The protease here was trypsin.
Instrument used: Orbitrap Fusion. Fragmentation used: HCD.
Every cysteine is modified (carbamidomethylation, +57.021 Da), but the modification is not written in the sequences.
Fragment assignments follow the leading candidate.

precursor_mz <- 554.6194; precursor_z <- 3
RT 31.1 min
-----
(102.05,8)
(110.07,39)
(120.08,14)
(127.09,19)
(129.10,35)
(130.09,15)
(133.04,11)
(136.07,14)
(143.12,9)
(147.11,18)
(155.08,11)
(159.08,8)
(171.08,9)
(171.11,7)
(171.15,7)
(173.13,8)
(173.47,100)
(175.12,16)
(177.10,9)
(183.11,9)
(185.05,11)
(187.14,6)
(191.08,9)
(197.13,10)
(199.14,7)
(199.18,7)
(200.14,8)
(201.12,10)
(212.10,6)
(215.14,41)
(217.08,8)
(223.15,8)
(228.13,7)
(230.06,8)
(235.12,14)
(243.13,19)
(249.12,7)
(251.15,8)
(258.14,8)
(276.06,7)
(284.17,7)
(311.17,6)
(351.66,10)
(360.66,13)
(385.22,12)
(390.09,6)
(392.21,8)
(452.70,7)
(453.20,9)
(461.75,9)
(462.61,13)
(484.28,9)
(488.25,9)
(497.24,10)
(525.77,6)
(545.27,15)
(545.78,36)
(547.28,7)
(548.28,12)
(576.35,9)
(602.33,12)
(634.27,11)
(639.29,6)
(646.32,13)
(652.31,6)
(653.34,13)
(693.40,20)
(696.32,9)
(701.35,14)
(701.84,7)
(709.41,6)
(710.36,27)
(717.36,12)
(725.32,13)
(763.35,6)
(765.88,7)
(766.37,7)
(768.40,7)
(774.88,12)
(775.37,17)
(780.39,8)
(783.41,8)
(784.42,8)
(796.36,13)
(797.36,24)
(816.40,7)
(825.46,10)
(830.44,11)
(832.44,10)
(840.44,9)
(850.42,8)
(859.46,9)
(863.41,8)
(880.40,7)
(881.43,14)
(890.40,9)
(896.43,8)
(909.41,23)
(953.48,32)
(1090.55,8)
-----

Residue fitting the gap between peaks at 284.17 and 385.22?
The step is 101.05; threonine (T) has residue mass 101.05 and matches it.

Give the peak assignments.
102.05: E immonium | 110.07: H immonium | 120.08: F immonium | 129.10: y1-H2O | 130.09: y1-NH3 | 147.11: y1 | 215.14: a2 | 228.13: internal-LGG | 243.13: b2 | 284.17: y2 | 385.22: y3 | 484.28: y4 | 545.78: y10(2+) | 602.33: y11(2+) | 701.35: y13-H2O(2+) | 701.84: y13-NH3(2+) | 710.36: y13(2+) | 766.37: y14-NH3(2+) | 768.40: y6 | 774.88: y14(2+) | 775.37: y14(2+)+i | 1090.55: y10

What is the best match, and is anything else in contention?
LEDTLGGHAHFVTHK 99%

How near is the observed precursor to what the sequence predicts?
m/z (calc) = 554.6180; error = +2.5 ppm.

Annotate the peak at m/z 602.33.
m/z 602.33, ion y11(2+), the last 11 residues (LGGHAHFVTHK), charge 2+.

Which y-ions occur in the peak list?
y1, y2, y3, y4, y6, y10, y11, y13 and y14.